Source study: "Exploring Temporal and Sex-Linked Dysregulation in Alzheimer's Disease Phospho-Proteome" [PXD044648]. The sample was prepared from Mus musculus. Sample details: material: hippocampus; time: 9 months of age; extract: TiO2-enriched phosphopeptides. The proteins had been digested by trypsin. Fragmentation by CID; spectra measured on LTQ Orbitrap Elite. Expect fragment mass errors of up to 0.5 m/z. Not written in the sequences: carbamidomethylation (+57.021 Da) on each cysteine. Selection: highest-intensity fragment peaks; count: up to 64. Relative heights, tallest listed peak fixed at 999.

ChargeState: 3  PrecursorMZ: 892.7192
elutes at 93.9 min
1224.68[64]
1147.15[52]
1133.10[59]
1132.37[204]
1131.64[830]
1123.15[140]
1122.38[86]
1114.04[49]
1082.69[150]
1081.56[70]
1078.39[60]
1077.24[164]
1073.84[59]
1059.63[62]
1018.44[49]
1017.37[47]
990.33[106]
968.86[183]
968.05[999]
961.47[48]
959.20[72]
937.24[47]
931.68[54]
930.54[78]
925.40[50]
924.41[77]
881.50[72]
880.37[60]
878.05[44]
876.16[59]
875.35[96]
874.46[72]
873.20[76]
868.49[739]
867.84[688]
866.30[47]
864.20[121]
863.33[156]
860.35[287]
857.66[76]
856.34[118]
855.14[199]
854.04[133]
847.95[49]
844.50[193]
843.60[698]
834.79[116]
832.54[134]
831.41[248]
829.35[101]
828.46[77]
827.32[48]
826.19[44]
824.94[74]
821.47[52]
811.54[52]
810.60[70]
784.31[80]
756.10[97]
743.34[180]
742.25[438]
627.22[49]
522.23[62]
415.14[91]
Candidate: DLWPMVSPEDTQSLSFSEES[Phospho]PSK
Match confidence: moderate
Other possibilities: DLWPMVSPEDTQSLSFSEESPS[Phospho]K [very low]
Source protein: Microtubule-associated protein 1A (Map1a, Q9QYR6) | Taxon: Mus musculus | Observed mass: 2675.136 Da
Fragment matches (first sequence): 627.22 (y5), 756.10 (y6 +E), 990.33 (y8 +FS), 1077.24 (y9 +S), 924.41 (y16^2+), 968.05 (y17^2+ +S), 1017.37 (y18^2+ +V), 1131.64 (y20^2+ +PM), 1224.68 (y21^2+ +W), 415.14 (b3 +DLW), 742.25 (b6 +PMV), 829.35 (b7 +S), 875.35 (y16-98^2+), 1122.38 (y20-18^2+), 834.79 (b15-18^2+), 843.60 (b15^2+ or y7), 1082.69 (y20-98^2+ or y19^2+), 860.35 (precursor-98^3+), 743.34 (b6 13C), 1078.39 (y9 13C)